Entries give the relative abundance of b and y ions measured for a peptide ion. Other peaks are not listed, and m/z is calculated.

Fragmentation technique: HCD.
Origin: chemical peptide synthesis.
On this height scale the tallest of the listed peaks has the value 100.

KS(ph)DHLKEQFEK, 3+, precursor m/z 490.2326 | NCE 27
147.113 69 y1
274.597 11 b4++
276.155 14 y2
296.101 3 b2
331.139 8 b5++
340.666 2 y5++
395.186 17 b6++
404.714 37 y6++
411.128 17 b3
423.224 18 y3
459.708 6 b7++
461.256 45 y7++
523.737 5 b8++
529.785 100 y8++
548.186 22 b4
551.282 18 y4
587.299 31 y9++
597.271 5 b9++
661.271 5 b5
661.792 20 b10++
670.798 34 y10++
680.325 80 y5
808.420 51 y6
921.504 14 y7

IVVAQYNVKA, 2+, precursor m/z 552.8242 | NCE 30
213.160 77 b2
218.150 11 y2
312.228 12 b3
317.218 2 y3
361.695 3 y6++
383.265 2 b4
431.261 7 y4
446.748 5 y8++
594.325 15 y5
722.383 18 y6
793.420 50 y7
892.489 100 y8
991.557 11 y9

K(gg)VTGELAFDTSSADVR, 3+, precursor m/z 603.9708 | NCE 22
175.119 5 y1
274.187 9 y2
317.661 3 y6++
342.214 6 b2
368.185 8 y7++
371.708 8 b6++
389.214 8 y3
407.227 16 b7++
460.251 13 y4
480.761 9 b8++
499.233 13 y9++
538.275 14 b9++
547.283 42 y5
588.798 25 b10++
629.325 14 b5
634.315 47 y6
735.363 35 y7
742.409 32 b6
813.446 100 b7
850.390 45 y8
960.515 10 b8
997.458 18 y9
1075.542 10 b9

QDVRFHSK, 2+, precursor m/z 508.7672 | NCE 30
147.113 93 y1
234.145 81 y2
244.093 9 b2
387.224 100 y6++
392.198 19 b6++
435.714 47 b7++
499.262 37 b4
646.331 9 b5
674.373 9 y5
773.442 42 y6
783.390 56 b6
870.422 23 b7